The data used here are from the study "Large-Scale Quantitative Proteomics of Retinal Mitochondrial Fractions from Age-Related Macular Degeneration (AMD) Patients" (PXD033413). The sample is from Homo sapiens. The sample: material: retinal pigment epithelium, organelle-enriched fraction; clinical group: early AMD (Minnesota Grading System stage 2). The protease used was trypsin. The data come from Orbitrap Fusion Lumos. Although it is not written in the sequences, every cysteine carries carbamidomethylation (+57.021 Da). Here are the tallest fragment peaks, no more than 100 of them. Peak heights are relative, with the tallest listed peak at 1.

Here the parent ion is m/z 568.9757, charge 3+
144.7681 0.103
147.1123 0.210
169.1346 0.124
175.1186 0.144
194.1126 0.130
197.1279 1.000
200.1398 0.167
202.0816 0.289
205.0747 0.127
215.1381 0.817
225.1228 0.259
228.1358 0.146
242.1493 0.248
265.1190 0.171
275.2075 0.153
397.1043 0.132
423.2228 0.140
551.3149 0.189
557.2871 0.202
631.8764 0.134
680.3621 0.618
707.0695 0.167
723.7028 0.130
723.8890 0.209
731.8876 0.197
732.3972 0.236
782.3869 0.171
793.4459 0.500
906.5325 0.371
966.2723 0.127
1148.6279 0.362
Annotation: 147.1123: y1, 275.2075: y2, 551.3149: y4, 680.3621: y5, 793.4459: y6, 906.5325: y7, 1148.6279: y9, 731.8876: y12(2+), 557.2871: b5, 225.1228: b2-18, 215.1381: a2, 200.1398: internal-NL-28, 202.0816: internal-SN, 228.1358: internal-NL, 242.1493: internal-QL
Proposed sequence: EISNLNQLIEEFKK
Match confidence: 0.99
Calculated monoisotopic mass: 1703.9094 Da; Error: -2.4 ppm; Matched intensity: 59%; Bond coverage: 8 of 13; Protein match: Golgin subfamily B member 1 (GOLGB1, Q14789); Residues: 717-730